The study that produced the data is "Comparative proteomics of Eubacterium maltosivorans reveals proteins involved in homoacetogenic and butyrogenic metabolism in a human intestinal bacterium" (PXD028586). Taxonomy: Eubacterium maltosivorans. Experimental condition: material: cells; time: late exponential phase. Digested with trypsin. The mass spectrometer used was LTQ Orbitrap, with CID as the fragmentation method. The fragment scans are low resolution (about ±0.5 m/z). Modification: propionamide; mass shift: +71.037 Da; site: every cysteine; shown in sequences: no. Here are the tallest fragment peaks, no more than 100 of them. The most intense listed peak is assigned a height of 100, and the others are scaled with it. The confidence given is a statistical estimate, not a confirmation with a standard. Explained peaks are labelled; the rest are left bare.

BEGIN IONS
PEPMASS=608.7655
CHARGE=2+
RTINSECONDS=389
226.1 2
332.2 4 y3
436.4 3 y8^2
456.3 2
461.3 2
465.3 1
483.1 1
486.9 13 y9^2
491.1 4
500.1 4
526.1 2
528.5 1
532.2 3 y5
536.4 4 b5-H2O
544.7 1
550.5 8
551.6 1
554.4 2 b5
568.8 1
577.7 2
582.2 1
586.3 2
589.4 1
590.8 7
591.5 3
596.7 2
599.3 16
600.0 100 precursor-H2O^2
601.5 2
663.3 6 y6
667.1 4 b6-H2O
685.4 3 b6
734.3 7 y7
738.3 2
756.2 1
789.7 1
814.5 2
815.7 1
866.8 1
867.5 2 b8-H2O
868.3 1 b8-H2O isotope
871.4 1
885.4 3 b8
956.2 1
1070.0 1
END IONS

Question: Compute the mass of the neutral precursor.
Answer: Using (m/z − 1.00728) × 2, the mass is 1215.516 Da.

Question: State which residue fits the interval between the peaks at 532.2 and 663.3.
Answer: Here the gap is 131.1, a match for methionine (M) with its residue mass of 131.0.

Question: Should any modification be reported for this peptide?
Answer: Nope.

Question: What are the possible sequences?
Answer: EDTHAMAEANK
Conf.: confident

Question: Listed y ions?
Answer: y3, y5, y6, y7, y8 and y9.

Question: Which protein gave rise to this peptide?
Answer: Small ribosomal subunit protein uS7 (rpsG, A0A4P9C8U5), residues 139 to 149.

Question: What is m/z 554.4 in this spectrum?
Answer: For m/z 554.4, the assignment is b5: the first 5 residues (EDTHA), charge 1+.